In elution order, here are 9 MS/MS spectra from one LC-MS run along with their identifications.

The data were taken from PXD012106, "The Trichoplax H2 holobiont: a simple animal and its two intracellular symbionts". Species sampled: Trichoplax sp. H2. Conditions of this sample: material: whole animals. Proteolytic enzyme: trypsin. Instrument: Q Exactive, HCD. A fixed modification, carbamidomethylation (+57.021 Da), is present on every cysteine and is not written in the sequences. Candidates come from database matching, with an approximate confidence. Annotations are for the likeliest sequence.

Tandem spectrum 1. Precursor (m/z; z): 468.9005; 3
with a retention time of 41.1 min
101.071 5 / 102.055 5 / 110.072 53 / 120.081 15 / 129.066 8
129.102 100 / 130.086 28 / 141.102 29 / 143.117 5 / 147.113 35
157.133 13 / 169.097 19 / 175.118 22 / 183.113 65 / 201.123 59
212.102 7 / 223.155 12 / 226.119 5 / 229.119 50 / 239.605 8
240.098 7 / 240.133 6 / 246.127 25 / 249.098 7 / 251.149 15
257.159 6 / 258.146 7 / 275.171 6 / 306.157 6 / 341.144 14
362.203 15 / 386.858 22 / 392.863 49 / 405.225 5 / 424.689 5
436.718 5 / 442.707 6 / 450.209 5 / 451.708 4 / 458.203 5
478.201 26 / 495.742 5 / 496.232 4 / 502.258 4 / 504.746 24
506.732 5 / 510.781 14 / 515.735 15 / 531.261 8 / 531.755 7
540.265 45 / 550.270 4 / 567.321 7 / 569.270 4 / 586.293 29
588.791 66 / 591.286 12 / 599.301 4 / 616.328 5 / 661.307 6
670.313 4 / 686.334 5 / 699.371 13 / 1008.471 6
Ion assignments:
ion	m/z
y1	147.113
y2	275.171
y3	362.203
y5	586.293
y6	699.371
y9²⁺	504.746
y10²⁺	540.265
y11²⁺	588.791
y11³⁺	392.863
b2	229.119
y1-H2O	129.102
y1-NH3	130.086
y2-H2O	257.159
y2-NH3	258.146
y5-NH3	569.270
y9-H2O²⁺	495.742
y9-NH3²⁺	496.232
y10-H2O²⁺	531.261
y10-NH3²⁺	531.755
a2	201.123
internal-AG	129.066
internal-PA-CO	141.102
internal-PA	169.097
internal-HI-CO	223.155
internal-PAG	226.119
internal-HI	251.149
internal-DPAG	341.144
internal-PAGDH	478.201
internal-PAGDHI	591.286
immonium Q	101.071
immonium H	110.072
Peptide: LDPAGDHISHSQK 99%
From protein: Mucin-like protein (TRIADDRAFT_51368, B3RIU2)
Protein positions: 332-344

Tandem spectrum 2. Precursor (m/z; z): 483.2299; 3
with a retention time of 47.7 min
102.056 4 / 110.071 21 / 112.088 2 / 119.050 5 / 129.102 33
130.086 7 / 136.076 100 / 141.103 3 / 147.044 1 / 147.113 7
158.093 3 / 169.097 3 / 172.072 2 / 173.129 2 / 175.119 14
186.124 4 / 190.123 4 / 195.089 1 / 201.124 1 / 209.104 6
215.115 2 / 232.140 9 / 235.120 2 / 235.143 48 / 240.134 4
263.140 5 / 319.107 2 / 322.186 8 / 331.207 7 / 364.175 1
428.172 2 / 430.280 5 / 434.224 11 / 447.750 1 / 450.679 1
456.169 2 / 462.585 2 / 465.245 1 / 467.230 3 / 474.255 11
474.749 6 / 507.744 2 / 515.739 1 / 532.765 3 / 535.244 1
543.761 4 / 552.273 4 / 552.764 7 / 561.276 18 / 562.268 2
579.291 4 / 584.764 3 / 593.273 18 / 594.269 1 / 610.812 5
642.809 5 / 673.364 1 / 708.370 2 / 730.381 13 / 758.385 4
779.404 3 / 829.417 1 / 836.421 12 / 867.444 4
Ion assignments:
ion	m/z
y1	175.119
y2	232.140
y3	331.207
y4	430.280
y6	673.364
y7	730.381
y8	867.444
y8²⁺	434.224
y9²⁺	507.744
y11²⁺	593.273
y12²⁺	642.809
b2	263.140
y1-NH3	158.093
y2-NH3	215.115
y11-CH4SO²⁺	561.276
y11-NH3²⁺	584.764
y12-CH4SO²⁺	610.812
a2	235.143
internal-GN	172.072
internal-HG	195.089
internal-GNM(ox)	319.107
internal-GNM(ox)H	456.169
immonium E	102.056
immonium H	110.071
immonium R-NH3	112.088
immonium Y	136.076
Peptide: YVGNM(ox)HGNEVVGR 99%
From protein: Peptidase M14 domain-containing protein (TRIADDRAFT_32385, B3SAM1)
Protein positions: 81-93

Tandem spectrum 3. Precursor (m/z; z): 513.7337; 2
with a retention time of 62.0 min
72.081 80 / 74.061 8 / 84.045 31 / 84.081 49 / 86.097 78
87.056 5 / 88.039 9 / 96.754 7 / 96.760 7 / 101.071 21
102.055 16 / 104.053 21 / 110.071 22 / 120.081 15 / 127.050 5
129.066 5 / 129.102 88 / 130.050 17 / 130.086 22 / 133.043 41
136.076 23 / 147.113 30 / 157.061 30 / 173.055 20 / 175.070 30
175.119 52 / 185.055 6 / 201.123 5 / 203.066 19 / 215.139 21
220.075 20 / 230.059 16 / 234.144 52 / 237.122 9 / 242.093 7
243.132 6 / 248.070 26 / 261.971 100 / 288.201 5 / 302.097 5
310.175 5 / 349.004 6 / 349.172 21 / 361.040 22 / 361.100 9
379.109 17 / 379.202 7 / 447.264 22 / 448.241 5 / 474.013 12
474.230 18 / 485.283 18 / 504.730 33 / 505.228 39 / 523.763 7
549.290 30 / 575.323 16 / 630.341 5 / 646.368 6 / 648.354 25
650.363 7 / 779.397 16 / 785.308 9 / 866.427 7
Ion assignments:
ion	m/z
y1	147.113
y2	234.144
y3	349.172
y4	448.241
y5	549.290
y6	648.354
y7	779.397
y8	866.427
b2	248.070
b3	379.109
y1-H2O	129.102
y1-NH3	130.086
y6-H2O	630.341
b2-H2O	230.059
b3-H2O	361.100
a1	133.043
a2	220.075
parent-H2O²⁺	504.730
immonium V	72.081
immonium T	74.061
immonium K-NH3	84.081
immonium D	88.039
immonium M	104.053
parent-H2O²⁺ 13C	505.228
Peptide: CSMVTVDSK 99%
From protein: Nicotinamide phosphoribosyltransferase (TRIADDRAFT_20412, B3RP13)
Protein positions: 386-394

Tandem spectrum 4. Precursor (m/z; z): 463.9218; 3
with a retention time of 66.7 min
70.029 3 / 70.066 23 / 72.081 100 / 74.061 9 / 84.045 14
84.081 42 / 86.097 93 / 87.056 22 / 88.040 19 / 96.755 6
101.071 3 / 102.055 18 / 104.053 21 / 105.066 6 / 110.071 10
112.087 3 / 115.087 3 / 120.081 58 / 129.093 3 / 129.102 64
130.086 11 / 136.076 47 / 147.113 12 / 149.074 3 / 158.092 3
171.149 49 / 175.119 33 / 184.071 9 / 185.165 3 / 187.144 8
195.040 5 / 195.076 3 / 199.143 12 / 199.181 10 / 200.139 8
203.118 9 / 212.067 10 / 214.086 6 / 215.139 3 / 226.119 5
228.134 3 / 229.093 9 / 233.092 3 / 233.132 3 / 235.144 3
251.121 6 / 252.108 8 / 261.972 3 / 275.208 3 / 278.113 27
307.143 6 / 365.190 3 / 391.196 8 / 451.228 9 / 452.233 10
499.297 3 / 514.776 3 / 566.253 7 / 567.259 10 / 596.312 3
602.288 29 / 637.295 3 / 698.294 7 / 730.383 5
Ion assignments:
ion	m/z
y1	175.119
y5	602.288
y6	730.383
y9²⁺	514.776
y10²⁺	596.312
b2	199.143
y1-NH3	158.092
a2	171.149
internal-AK	200.139
internal-NL	228.134
internal-YN	278.113
internal-YNL	391.196
immonium P	70.066
immonium V	72.081
immonium E-H2O	84.045
immonium K-NH3	84.081
immonium L/I	86.097
immonium N	87.056
immonium E	102.055
immonium R-NH3	112.087
immonium Y	136.076
Peptide: VVYNLAKPSNER 90%
From protein: 5'-nucleotidase (TRIADDRAFT_32243, B3SAL2)
Protein positions: 452-463

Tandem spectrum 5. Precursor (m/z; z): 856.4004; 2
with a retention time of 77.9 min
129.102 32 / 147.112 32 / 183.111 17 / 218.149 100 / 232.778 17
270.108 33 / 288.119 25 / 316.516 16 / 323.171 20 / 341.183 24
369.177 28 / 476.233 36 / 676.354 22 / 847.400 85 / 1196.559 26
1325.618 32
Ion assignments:
ion	m/z
y1	147.112
y2	218.149
y4	476.233
y6	676.354
y11	1325.618
b3	288.119
y1-H2O	129.102
b3-H2O	270.108
b4-H2O	369.177
parent-H2O²⁺	847.400
Peptide: EGTVEDYNKTVEEAK 90%
From protein: aldehyde dehydrogenase (NAD(+)) (TRIADDRAFT_35608, B3RRD4)
Protein positions: 51-65

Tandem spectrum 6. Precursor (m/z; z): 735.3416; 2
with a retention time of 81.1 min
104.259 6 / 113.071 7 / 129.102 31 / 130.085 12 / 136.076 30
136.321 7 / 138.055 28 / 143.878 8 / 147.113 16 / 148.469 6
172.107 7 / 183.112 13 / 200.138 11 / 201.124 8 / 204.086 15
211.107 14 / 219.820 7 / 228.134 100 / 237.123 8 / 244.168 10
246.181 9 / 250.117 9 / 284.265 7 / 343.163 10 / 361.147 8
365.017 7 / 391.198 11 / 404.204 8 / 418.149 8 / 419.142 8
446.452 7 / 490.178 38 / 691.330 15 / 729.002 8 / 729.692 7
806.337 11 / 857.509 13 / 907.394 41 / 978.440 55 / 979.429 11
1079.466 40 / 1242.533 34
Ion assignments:
ion	m/z
y1	147.113
y2	246.181
y6	691.330
y7	806.337
y8	907.394
y9	978.440
y10	1079.466
y11	1242.533
b2	228.134
b3	391.198
y1-H2O	129.102
y1-NH3	130.085
b2-NH3	211.107
a2	200.138
immonium Y	136.076
Peptide: LNYTATDSNDEVK 99%
From protein: COMM domain-containing protein (TRIADDRAFT_30907, B3S867)
Protein positions: 159-171

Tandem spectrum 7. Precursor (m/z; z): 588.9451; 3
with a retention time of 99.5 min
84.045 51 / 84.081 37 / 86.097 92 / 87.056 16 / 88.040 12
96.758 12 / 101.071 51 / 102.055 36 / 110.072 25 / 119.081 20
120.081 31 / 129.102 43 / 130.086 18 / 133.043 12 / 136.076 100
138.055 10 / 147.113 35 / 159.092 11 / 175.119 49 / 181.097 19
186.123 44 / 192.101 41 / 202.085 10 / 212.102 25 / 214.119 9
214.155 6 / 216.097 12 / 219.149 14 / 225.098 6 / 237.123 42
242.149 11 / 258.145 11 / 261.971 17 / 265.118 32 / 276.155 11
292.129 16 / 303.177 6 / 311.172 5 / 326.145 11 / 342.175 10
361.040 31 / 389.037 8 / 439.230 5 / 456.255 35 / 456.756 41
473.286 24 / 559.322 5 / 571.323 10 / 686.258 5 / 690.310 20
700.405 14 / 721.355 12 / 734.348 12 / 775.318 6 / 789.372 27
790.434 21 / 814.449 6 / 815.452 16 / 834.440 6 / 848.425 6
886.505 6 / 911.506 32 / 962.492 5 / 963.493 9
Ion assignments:
ion	m/z
y1	147.113
y2	276.155
y7	790.434
b7	775.318
y1-H2O	129.102
y1-NH3	130.086
y2-H2O	258.145
y13-H2O²⁺	721.355
immonium E-H2O	84.045
immonium K-NH3	84.081
immonium L/I	86.097
immonium N	87.056
immonium E	102.055
immonium H	110.072
immonium F	120.081
Peptide: AM(ox)SHFANEASSNLLEK 90%
Probably co-isolated: YTPNNLGIQR, charge 2, m/z 588.31; its peaks: y1 175.119, b2 265.118, y2 303.177, y4 473.286, y6 700.405, y7 814.449, y8 911.506

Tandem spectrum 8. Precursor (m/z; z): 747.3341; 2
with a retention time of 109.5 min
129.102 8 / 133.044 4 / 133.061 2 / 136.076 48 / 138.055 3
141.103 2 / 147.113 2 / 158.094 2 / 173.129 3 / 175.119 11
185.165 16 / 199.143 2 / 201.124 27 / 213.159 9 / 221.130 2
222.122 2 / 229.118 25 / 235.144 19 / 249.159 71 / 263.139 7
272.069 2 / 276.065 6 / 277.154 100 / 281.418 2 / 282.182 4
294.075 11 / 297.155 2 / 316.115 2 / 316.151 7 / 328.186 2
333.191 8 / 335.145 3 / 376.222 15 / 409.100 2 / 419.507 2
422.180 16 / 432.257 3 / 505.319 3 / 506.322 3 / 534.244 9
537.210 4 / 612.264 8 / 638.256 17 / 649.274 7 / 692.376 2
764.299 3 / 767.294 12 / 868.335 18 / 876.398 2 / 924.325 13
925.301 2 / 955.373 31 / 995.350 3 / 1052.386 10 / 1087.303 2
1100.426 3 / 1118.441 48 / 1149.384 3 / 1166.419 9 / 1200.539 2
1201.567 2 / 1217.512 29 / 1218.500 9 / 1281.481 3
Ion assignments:
ion	m/z
y1	175.119
y2	335.145
y3	422.180
y4	537.210
y5	638.256
y6	767.294
y7	868.335
y8	955.373
y9	1118.441
y10	1217.512
b2	277.154
b3	376.222
y1-NH3	158.094
y9-H2O	1100.426
a2	249.159
internal-YV-CO	235.144
internal-YV	263.139
immonium C(cam)	133.044
immonium Y	136.076
Peptide: LYVYSTETDSCR 99%
From protein: PDZ GRASP-type domain-containing protein (TRIADDRAFT_23196, B3RRG0)
Protein positions: 164-175

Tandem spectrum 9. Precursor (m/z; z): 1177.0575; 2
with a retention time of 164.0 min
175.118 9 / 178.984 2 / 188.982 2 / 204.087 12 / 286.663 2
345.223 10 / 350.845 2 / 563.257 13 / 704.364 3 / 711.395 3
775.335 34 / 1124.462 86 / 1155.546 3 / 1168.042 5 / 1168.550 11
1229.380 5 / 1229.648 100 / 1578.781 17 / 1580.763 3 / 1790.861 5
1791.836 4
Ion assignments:
ion	m/z
y1	175.118
y3	345.223
y12	1229.648
y15	1578.781
y17	1790.861
b4	563.257
b6	775.335
b9	1124.462
parent-H2O²⁺	1168.042
parent-NH3²⁺	1168.550
Peptide: YRNEPDSFDPAINSATTEAVR 90%
From protein: MAGUK p55 subfamily member 2 (TRIADDRAFT_63748, B3RRY4)
Protein positions: 133-153